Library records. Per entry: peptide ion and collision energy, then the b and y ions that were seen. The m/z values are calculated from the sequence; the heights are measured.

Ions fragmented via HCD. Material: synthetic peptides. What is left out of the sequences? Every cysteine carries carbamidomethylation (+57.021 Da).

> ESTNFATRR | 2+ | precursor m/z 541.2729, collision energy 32
175.1190 ... 64 y(1)+
217.0819 ... 12 b(2)+
252.1561 ... 2 y(4)++
325.6903 ... 9 y(5)++
382.7117 ... 14 y(6)++
432.1725 ... 4 b(4)+
432.2677 ... 5 y(3)+
433.2356 ... 26 y(7)++
476.7516 ... 100 y(8)++
503.3049 ... 12 y(4)+
579.2409 ... 5 b(5)+
650.3733 ... 9 y(5)+
764.4162 ... 9 y(6)+
907.4268 ... 25 b(8)+

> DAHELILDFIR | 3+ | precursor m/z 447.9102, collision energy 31
175.1190 ... 20 y(1)+
218.1394 ... 2 y(3)++
288.2030 ... 16 y(2)+
324.1302 ... 16 b(3)+
332.1949 ... 1 y(5)++
435.2714 ... 58 y(3)+
453.1729 ... 65 b(4)+
550.2984 ... 100 y(4)+
566.2569 ... 92 b(5)+
663.3824 ... 49 y(5)+
679.3409 ... 35 b(6)+
776.4665 ... 1 y(6)+
792.4250 ... 1 b(7)+
907.4520 ... 1 b(8)+

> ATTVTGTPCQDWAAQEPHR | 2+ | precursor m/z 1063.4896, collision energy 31
173.0921 ... 5 b(2)+
175.1190 ... 12 y(1)+
409.2306 ... 38 y(3)+
474.2558 ... 6 b(5)+
538.2732 ... 10 y(4)+
666.3318 ... 8 y(5)+
737.3689 ... 18 y(6)+
747.8307 ... 25 y(12)++
798.3546 ... 6 y(13)++
808.4060 ... 15 y(7)+
877.3892 ... 5 y(15)++
994.4854 ... 23 y(8)+
1109.5123 ... 8 y(9)+
1237.5708 ... 7 y(10)+
1397.6016 ... 7 y(11)+
1494.6543 ... 100 y(12)+
1595.7019 ... 7 y(13)+
1652.7234 ... 24 y(14)+
1753.7711 ... 15 y(15)+

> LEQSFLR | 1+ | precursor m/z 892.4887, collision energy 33
175.1190 ... 95 y(1)+
243.1339 ... 18 b(2)+
288.2030 ... 14 y(2)+
371.1925 ... 27 b(3)+
435.2714 ... 13 y(3)+
458.2245 ... 25 b(4)+
522.3035 ... 16 y(4)+
605.2930 ... 24 b(5)+
650.3621 ... 100 y(5)+

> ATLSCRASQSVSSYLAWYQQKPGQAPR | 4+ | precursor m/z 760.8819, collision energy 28
173.0921 ... 17 b(2)+
175.1190 ... 8 y(1)+
272.1717 ... 10 y(2)+
343.2088 ... 5 y(3)+
373.2082 ... 3 b(4)+
377.2219 ... 2 y(7)++
488.2375 ... 2 b(9)++
505.2805 ... 6 y(9)++
528.2889 ... 2 y(5)+
531.7535 ... 16 b(10)++
569.2985 ... 2 y(14)+++
581.2877 ... 3 b(11)++
586.8122 ... 24 y(10)++
624.8037 ... 6 b(12)++
625.3416 ... 57 y(6)+
679.8518 ... 41 y(11)++
689.3399 ... 3 b(6)+
715.3704 ... 60 y(12)++
749.8514 ... 2 b(14)++
753.4366 ... 9 y(7)+
760.3770 ... 10 b(7)+
761.0502 ... 44 y(20)+++
771.9124 ... 48 y(13)++
847.4091 ... 6 b(8)+
853.4441 ... 25 y(14)++
881.4952 ... 10 y(8)+
890.1065 ... 5 y(23)+++
896.9601 ... 34 y(15)++
919.1171 ... 33 y(24)+++
940.4761 ... 100 y(16)++
956.8118 ... 23 y(25)+++
975.4677 ... 8 b(9)+
990.0103 ... 7 y(17)++
990.4944 ... 14 y(26)+++
1009.5538 ... 13 y(9)+
1033.5264 ... 10 y(18)++
1062.4996 ... 14 b(10)+
1141.0717 ... 1 y(20)++
1144.5419 ... 1 b(20)++
1161.5681 ... 7 b(11)+
1172.6171 ... 11 y(10)+
1176.5902 ... 2 y(21)++
1335.6321 ... 1 b(13)+
1358.6964 ... 7 y(11)+
1429.7335 ... 3 y(12)+

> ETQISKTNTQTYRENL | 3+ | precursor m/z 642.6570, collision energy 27
132.1019 ... 8 y(1)+
231.0975 ... 11 b(2)+
246.1448 ... 3 y(2)+
359.1561 ... 13 b(3)+
398.2034 ... 4 y(6)++
462.2327 ... 3 y(7)++
472.2402 ... 3 b(4)+
512.7565 ... 2 y(8)++
531.2885 ... 9 y(4)+
566.2856 ... 3 b(10)++
684.3493 ... 16 y(11)++
694.3519 ... 30 y(5)+
727.8654 ... 100 y(12)++
776.3917 ... 10 b(13)++
784.4073 ... 60 y(13)++
795.3995 ... 66 y(6)+
840.9130 ... 6 b(14)++
848.4366 ... 30 y(14)++
897.9345 ... 4 b(15)++
898.9605 ... 7 y(15)++
902.4578 ... 2 b(8)+
923.4581 ... 17 y(7)+
1024.5059 ... 6 y(8)+
1138.5487 ... 5 y(9)+
1239.5964 ... 8 y(10)+

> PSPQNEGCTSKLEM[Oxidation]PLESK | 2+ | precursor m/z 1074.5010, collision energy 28
573.3243 ... 15 y(5)+
957.9323 ... 15 b(17)++
982.4586 ... 100 y(17)++
1025.9746 ... 15 y(18)++

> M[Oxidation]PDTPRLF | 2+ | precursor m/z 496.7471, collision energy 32
166.0863 ... 21 y(1)+
245.0954 ... 13 b(2)+
266.6657 ... 2 y(4)++
279.1703 ... 7 y(2)+
357.6656 ... 2 b(6)++
360.1224 ... 6 b(3)+
423.2294 ... 35 y(7)++
435.2714 ... 10 y(3)+
461.1701 ... 5 b(4)+
532.3242 ... 100 y(4)+
633.3719 ... 79 y(5)+
748.3988 ... 72 y(6)+
845.4516 ... 77 y(7)+

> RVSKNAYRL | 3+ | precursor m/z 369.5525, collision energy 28
132.1019 ... 2 y(1)+
236.1555 ... 4 b(4)++
256.1768 ... 15 b(2)+
261.6554 ... 3 y(4)++
288.2030 ... 12 y(2)+
293.1770 ... 16 b(5)++
328.6956 ... 5 b(6)++
343.2088 ... 36 b(3)+
382.7243 ... 2 y(6)++
410.2272 ... 5 b(7)++
451.2664 ... 48 y(3)+
471.3038 ... 55 b(4)+
522.3035 ... 100 y(4)+
585.3467 ... 2 b(5)+
636.3464 ... 47 y(5)+
851.4734 ... 1 y(7)+

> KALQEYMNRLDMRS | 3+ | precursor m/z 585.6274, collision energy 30
106.0499 ... 2 y(1)+
200.1394 ... 8 b(2)+
262.1510 ... 1 y(2)+
313.2234 ... 4 b(3)+
393.1915 ... 60 y(3)+
508.2184 ... 3 y(4)+
511.7471 ... 2 y(8)++
567.7899 ... 2 b(9)++
570.3246 ... 2 b(5)+
593.2788 ... 14 y(9)++
621.3025 ... 3 y(5)+
657.8001 ... 21 y(10)++
681.8453 ... 24 b(11)++
721.8294 ... 38 y(11)++
778.3714 ... 75 y(12)++
813.8900 ... 100 y(13)++